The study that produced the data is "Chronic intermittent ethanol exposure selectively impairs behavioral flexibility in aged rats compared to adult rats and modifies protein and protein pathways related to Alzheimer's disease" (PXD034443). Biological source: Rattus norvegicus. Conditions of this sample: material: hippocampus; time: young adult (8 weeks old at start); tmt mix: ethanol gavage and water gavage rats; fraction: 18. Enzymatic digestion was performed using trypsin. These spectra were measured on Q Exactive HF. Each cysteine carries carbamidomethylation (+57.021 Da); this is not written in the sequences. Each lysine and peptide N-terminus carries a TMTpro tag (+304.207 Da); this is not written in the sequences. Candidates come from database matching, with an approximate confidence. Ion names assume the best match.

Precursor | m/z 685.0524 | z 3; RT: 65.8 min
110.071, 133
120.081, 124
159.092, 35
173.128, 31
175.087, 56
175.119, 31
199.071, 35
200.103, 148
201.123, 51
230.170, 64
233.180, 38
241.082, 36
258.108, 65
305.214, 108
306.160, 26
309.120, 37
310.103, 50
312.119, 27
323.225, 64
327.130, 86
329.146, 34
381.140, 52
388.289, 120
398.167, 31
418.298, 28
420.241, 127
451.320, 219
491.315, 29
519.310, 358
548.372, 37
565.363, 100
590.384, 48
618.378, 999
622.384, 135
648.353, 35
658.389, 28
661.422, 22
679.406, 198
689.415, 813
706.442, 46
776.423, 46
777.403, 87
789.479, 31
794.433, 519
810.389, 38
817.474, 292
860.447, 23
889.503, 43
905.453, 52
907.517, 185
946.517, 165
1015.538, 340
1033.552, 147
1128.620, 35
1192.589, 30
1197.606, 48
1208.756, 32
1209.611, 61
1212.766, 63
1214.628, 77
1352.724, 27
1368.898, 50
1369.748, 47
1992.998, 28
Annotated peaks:
internal SL-CO 173.128
internal AQ 200.103
internal SL 201.123
internal QE 258.108
cleaved tag 305.214
internal AQE 329.146
b1 420.241
y1 451.320
a2 491.315
b2 519.310
y2 565.363
a3 590.384
b3 618.378
y3 622.384
a4 661.422
y4 679.406
b4 689.415
y5-H2O 776.423
y5-NH3 777.403
a5 789.479
y5 794.433
b5 817.474
y6-H2O 889.503
y6 907.517
b6 946.517
b7-H2O 1015.538
b7 1033.552
b8-H2O 1128.620
Ranked matches:
1. DVVAQESLLDGGNK (prob. 99%)
Chemical formula: C76[13C]14H151N19[15N]4O30; Calculated monoisotopic mass: 2052.1348 Da; Explained intensity: 75%; Backbone bonds with an ion: 13 of 13; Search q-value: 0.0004; Stretches of unproven order: none